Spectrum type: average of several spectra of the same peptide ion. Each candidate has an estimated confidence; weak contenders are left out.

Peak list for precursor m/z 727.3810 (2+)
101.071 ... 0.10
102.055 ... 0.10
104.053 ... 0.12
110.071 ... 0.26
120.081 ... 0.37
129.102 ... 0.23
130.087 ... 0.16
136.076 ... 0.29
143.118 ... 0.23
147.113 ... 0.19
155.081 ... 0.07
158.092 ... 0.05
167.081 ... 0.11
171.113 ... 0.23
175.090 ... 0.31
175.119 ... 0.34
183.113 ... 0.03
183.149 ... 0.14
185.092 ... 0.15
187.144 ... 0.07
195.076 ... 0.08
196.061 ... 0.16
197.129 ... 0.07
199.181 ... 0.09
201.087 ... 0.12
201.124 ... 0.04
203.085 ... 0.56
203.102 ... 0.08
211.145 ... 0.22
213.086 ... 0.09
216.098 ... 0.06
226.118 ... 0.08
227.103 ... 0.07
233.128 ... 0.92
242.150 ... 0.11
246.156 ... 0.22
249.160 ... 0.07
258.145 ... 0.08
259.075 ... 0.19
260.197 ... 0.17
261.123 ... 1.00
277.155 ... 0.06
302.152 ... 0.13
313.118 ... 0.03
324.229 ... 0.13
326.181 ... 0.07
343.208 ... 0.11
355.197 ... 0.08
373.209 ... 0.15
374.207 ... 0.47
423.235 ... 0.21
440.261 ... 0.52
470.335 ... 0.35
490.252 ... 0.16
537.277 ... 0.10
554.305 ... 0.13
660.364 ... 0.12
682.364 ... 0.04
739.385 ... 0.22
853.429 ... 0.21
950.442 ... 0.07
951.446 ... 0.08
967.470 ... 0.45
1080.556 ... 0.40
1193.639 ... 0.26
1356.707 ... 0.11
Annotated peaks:
175.119  y1 +R
246.156  y2 +A
343.208  y3 +P
440.261  y4 +P
554.305  y5 +N
682.364  y6 +Q
739.385  y7 +G
853.429  y8 +N
967.470  y9 +N
1080.556  y10 +L
1193.639  y11 +L
1356.707  y12 +Y
261.123  b2 +PY
374.207  b3 +L
158.092  y1-NH3
326.181  y3-NH3
423.235  y4-NH3
537.277  y5-NH3
950.442  y9-NH3
233.128  a2
249.160  internal-YL-CO
277.155  internal-YL
101.071  immonium Q
136.076  immonium Y
951.446  y9-NH3 13C
Proposed sequence: PYLLNNGQNPPAR
Confidence in the match: confident, 99%
Modified residues: none
Protein match: Succinate dehydrogenase iron-sulfur subunit (sdhB, P07014)
Residues: 119-131
Order not fixed by the main ion series: none

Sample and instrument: In terms of species, the sample is from Escherichia coli. Fragment ions were generated by HCD.